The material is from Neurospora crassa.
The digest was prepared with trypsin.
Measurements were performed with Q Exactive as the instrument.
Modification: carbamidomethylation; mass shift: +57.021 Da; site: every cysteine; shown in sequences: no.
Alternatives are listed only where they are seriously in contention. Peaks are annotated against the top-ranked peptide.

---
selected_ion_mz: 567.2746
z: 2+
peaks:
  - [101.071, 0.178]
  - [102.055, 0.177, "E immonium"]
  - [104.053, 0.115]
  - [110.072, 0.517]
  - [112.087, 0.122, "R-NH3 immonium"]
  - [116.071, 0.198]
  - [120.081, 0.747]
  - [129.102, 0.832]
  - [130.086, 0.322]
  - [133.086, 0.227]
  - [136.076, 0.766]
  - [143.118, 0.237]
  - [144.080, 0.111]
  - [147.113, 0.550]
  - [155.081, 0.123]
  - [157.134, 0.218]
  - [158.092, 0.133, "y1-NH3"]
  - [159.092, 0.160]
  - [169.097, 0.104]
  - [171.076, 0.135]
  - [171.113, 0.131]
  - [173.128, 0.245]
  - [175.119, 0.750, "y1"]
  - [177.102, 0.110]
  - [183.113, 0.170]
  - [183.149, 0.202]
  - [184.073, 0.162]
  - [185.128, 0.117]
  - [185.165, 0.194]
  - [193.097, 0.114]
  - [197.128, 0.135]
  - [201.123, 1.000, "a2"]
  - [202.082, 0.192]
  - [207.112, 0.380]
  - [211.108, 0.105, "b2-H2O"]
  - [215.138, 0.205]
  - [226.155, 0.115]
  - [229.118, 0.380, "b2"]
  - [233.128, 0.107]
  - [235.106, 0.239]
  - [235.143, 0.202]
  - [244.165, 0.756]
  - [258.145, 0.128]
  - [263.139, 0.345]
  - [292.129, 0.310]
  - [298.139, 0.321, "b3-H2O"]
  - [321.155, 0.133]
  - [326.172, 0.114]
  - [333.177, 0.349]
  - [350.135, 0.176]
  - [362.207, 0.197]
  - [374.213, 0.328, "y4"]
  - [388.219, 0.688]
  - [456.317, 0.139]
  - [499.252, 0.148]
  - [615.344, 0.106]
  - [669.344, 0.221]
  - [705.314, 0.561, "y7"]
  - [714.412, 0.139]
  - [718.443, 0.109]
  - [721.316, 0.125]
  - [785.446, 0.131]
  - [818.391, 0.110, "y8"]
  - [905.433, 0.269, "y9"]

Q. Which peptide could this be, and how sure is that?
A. DLSLSEDAGAR
Assignment confidence: 99%